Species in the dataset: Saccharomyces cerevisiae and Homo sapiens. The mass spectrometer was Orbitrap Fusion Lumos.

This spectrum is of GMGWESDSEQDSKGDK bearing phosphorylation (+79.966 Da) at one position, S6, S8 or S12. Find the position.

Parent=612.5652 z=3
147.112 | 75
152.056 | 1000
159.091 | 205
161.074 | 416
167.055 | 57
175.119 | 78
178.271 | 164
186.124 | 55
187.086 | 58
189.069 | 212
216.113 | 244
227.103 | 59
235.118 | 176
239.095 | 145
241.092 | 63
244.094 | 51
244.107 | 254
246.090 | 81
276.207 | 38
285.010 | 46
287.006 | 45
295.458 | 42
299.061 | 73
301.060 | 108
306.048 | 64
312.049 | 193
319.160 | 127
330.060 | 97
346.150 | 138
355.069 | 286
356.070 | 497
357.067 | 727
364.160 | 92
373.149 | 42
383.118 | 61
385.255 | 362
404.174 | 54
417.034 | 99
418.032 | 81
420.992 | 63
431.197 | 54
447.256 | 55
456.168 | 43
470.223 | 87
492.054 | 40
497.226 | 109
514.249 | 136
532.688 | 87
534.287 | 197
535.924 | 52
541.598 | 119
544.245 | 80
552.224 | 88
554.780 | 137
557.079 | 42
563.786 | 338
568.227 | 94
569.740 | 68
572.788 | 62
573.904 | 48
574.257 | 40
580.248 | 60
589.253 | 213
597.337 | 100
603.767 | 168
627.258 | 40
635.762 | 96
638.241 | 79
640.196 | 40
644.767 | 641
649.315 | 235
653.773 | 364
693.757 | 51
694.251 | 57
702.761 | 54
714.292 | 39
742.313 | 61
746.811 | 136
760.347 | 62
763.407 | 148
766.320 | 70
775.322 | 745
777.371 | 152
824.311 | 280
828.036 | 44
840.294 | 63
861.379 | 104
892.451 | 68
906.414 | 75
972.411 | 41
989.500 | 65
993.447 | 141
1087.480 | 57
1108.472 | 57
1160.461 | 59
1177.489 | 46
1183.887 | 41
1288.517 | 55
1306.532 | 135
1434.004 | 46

Agreement with y9++ at 497.226, y9+ at 993.447 and y10+ at 1108.472 is found for S6 but not for S8. The signal assigned to y5+ at 534.287, y6+ at 649.315 and y7+ at 777.371 is compatible with S6 and not with S12. Modified at S6: GMGWES[Phospho]DSEQDSKGDK.

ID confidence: secure
Fragment annotation: 147.112 (y1+), 319.160 (y3+), 447.256 (y4+), 534.287 (y5+), 649.315 (y6+), 777.371 (y7+), 906.414 (y8+), 993.447 (y9+), 497.226 (y9++), 1108.472 (y10+), 638.241 (y11++), 702.761 (y12++), 824.311 (y14++), 189.069 (b2+), 246.090 (b3+), 760.347 (y7-NH3+), 1177.489 (y11-H3PO4+), 589.253 (y11-H3PO4++), 1306.532 (y12-H3PO4+), 653.773 (y12-H3PO4++), 693.757 (y12-H2O++), 694.251 (y12-NH3++), 746.811 (y13-H3PO4++), 775.322 (y14-H3PO4++), 161.074 (a2+), 373.149 (internal GWE), 159.091 (immonium W)